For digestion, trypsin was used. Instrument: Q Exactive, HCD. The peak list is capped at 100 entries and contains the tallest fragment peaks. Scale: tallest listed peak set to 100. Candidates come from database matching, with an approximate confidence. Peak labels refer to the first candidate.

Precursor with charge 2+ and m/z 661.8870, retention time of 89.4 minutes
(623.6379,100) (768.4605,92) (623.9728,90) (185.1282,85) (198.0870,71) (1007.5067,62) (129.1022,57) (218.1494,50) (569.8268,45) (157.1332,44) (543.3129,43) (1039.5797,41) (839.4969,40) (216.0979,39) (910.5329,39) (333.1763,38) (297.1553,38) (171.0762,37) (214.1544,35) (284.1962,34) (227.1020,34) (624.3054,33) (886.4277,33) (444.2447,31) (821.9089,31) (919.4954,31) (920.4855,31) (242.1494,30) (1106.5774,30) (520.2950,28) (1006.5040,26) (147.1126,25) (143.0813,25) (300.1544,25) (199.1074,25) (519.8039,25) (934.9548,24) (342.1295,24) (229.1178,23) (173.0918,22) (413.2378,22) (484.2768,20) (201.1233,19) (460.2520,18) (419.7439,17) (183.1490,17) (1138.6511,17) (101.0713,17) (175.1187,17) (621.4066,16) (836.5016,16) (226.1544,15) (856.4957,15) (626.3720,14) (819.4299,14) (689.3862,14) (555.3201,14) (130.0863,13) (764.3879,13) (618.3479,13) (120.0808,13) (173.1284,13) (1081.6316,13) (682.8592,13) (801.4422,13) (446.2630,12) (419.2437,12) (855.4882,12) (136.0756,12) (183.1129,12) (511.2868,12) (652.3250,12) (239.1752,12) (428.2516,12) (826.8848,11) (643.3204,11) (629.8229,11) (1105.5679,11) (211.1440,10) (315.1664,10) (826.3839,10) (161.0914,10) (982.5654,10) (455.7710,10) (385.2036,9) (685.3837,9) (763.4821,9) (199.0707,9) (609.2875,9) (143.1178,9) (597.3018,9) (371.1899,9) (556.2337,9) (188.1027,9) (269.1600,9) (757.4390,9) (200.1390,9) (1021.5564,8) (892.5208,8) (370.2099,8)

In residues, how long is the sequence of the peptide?
The peptide has 13 residues.

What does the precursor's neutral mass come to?
From (m/z − 1.00728) × 2 we get 1321.759 Da.

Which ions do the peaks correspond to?
- 333.18: y3 +KEG
- 446.26: y4 +I
- 543.31: y5 +P
- 768.46: y7 +PK
- 839.50: y8 +A
- 910.53: y9 +A
- 455.77: y9++
- 1039.58: y10 +E
- 520.30: y10++
- 1138.65: y11 +V
- 569.83: y11++
- 626.37: y12++ +L
- 185.13: b2 +AL
- 284.20: b3 +V
- 413.24: b4 +E
- 484.28: b5 +A
- 315.17: y3-H2O
- 428.25: y4-H2O
- 892.52: y9-H2O
- 1021.56: y10-H2O
- 511.29: y10-H2O++
- 157.13: a2
- 300.15: int(VEA)
- 371.19: int(VEAA)

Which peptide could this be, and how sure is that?
- ALVEAAPKPIKEG - 99%